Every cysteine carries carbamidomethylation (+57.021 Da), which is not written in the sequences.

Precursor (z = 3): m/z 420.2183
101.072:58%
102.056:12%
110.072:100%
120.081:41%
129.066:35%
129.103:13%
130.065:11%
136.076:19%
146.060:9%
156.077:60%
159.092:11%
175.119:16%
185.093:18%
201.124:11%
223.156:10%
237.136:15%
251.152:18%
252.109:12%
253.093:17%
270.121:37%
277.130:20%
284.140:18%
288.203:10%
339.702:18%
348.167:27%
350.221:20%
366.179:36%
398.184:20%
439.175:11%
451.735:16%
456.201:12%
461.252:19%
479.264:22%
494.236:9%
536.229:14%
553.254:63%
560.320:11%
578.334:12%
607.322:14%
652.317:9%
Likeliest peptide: GAEVHLVPWNH
Est. probability: 99%
Intensity explained: 77%
Bonds covered: 8 of 10
Protein: Carbamoyl-phosphate synthase [ammonia], mitochondrial (CPS1, P31327)
Species: Homo sapiens
Observed mass: 1257.633 Da
Annotation: 101.072 a2 | 102.056 immonium E | 110.072 immonium H | 129.066 b2 | 156.077 y1 | 159.092 immonium W | 223.156 int(HL-CO) | 237.136 int(VH) | 251.152 int(HL) | 252.109 y2-H2O | 253.093 y2-NH3 | 270.121 y2 | 277.130 y4²⁺ | 284.140 int(PW) | 348.167 int(EVH-H2O) | 350.221 int(VHL) | 366.179 int(EVH) | 398.184 int(PWN) | 439.175 y3-NH3 | 451.735 y7²⁺ | 456.201 y3 | 479.264 int(EVHL) | 494.236 b5 | 536.229 y4-NH3 | 553.254 y4 | 607.322 b6 | 652.317 y5

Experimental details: Organism(s): Homo sapiens. Sample conditions: method: Q Exactive, LC-MS/MS. The experiment used HCD for fragmentation.